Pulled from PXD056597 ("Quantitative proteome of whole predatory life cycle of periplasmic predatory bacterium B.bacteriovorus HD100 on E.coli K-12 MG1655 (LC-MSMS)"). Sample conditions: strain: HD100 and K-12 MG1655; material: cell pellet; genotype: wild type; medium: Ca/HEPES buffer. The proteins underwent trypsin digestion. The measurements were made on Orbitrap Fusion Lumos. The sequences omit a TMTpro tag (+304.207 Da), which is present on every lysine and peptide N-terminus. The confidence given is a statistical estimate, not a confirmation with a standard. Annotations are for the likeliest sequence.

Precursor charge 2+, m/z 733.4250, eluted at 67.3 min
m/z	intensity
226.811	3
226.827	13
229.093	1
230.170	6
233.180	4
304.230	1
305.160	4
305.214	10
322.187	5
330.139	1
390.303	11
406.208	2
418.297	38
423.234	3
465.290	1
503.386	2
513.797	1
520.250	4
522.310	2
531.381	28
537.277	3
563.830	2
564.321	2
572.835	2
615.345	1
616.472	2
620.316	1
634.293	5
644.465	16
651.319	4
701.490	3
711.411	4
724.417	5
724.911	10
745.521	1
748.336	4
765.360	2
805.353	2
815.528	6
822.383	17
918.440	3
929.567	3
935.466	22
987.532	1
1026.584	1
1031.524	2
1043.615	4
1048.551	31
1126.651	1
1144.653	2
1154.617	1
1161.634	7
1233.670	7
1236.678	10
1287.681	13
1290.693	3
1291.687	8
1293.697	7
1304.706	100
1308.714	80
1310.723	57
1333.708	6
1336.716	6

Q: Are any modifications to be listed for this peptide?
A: Modifications to report: none.

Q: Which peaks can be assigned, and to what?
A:
- y2 +FR, 322.187
- y3 +T, 423.234
- y4 +N, 537.277
- y5 +N, 651.319
- y6 +N, 765.360
- y7 +G, 822.383
- y8 +I, 935.466
- y9 +I, 1048.551
- b1 +L, 418.297
- b2 +I, 531.381
- b3 +I, 644.465
- b4 +G, 701.490
- b5 +N, 815.528
- b6 +N, 929.567
- b7 +N, 1043.615
- b8 +T, 1144.653
- y2-NH3, 305.160
- y3-NH3, 406.208
- y4-NH3, 520.250
- y5-NH3, 634.293
- y6-NH3, 748.336
- y7-NH3, 805.353
- y8-NH3, 918.440
- y9-NH3, 1031.524
- b7-NH3, 1026.584
- b8-H2O, 1126.651
- a1, 390.303
- a2, 503.386
- a3, 616.472
- parent-H2O^2, 724.417
- parent-NH3^2, 724.911
- NN internal, 229.093
- NNT internal, 330.139
- tag ion, 305.214

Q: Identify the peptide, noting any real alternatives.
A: LIIGNNNTFR
How sure: confident